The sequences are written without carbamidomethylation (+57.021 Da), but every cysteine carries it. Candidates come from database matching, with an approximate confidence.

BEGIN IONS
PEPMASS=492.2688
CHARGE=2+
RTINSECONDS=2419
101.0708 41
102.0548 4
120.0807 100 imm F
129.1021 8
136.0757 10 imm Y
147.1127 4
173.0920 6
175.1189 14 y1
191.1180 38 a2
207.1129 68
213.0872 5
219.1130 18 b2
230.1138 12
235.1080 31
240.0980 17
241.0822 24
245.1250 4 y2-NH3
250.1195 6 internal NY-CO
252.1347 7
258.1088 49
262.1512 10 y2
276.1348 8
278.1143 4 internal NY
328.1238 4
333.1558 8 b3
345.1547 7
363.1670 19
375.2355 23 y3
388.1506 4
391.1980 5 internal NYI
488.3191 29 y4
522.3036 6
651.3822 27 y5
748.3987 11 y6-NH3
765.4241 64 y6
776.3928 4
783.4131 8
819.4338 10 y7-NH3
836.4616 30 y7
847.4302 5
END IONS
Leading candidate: FANYILSR [0.99]
Modified residues: none
Calculated monoisotopic mass: 982.5236 Da
Share of listed intensity explained: 55%
Bonds covered: 7 of 7
Precursor neutral mass: 982.523 Da

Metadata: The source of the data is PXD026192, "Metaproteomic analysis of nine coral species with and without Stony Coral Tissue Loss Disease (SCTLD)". Digested with trypsin. What were the spectra measured on? Orbitrap Fusion Lumos.